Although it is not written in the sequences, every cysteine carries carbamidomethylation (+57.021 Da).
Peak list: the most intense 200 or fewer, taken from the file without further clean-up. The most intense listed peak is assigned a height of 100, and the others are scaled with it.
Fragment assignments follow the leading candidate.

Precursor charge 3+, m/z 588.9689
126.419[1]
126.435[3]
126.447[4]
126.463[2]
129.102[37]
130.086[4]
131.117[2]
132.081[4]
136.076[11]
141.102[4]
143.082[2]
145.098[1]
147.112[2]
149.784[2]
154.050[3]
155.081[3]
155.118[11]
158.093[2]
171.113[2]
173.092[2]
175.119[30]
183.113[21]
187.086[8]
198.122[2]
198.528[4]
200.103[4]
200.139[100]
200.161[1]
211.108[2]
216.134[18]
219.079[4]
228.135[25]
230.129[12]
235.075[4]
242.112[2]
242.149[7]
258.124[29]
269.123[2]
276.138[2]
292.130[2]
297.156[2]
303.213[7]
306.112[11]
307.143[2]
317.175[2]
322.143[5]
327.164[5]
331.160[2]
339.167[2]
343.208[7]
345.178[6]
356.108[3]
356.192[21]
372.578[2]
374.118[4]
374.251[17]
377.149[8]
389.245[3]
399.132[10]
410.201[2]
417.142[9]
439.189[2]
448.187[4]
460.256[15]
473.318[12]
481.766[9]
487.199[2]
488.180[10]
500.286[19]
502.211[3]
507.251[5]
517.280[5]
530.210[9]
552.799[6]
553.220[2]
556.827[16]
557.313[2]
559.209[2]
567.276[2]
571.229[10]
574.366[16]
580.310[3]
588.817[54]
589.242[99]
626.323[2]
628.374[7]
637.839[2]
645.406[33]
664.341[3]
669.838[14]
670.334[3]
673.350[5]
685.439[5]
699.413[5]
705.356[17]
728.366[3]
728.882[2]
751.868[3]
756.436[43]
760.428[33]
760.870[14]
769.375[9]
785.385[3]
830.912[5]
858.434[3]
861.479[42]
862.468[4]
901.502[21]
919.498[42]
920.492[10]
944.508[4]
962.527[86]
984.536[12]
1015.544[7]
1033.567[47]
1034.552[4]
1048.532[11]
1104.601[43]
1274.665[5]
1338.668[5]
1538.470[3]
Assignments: 143.082 [AA internal]; 145.098 [AT-CO internal]; 155.081 [AT-H2O internal]; 158.093 [y1-NH3]; 171.113 [VA internal]; 173.092 [AT internal]; 175.119 [y1]; 200.103 [QA internal]; 200.139 [a2]; 211.108 [b2-NH3]; 219.079 [M[+15.9949]A internal]; 228.135 [b2]; 235.075 [SM[+15.9949] internal]; 242.149 [LQ internal]; 303.213 [y2]; 306.112 [ASM[+15.9949] internal]; 339.167 [b3-NH3]; 345.178 [AATT internal]; 356.192 [b3]; 374.251 [y3]; 377.149 [ASM[+15.9949]A internal]; 410.201 [b4-NH3]; 473.318 [y4]; 481.766 [y9^2]; 517.280 [y10^2]; 552.799 [y11^2]; 574.366 [y5]; 626.323 [y12^2]; 628.374 [y6-NH3]; 637.839 [y13-CH4SO^2]; 645.406 [y6]; 669.838 [y13^2]; 670.334 [y13^2 iso1]; 705.356 [y14^2]; 760.428 [y7]; 760.870 [y15-NH3^2]; 861.479 [y8]; 944.508 [y9-H2O]; 962.527 [y9]; 1015.544 [y10-H2O]; 1033.567 [y10]; 1104.601 [y11]; 1274.665 [y13-CH4SO]; 1338.668 [y13]
ID: NLQASM[+15.9949]AATTDATVAKR (99%)
Modified residues: oxidation on M6 | Monoisotopic mass: 1763.8836 Da | Matched intensity: 49% | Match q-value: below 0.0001 | Protein: Importin N-terminal domain-containing protein (SMACR_03371, A0A8S8ZXC8) | Organism: Sordaria macrospora | Order taken from the database: N1-L2
Likely co-fragmented peptide: AWYGAKPVER (2+, m/z 588.81): 258.124 [b2]; 500.286 [y4]; 699.413 [y6]; 756.436 [y7]; 919.498 [y8]

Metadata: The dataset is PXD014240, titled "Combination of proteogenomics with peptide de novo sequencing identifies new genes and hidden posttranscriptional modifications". Taxonomy: Sordaria macrospora. Experimental condition: strain: R19027 (wild type); genotype: wild type; genome: PRJNA391581; material: mycelium; time: 7 days; medium: BMM liquid medium; method: trypsin digestion, pH 8. The proteins underwent trypsin digestion.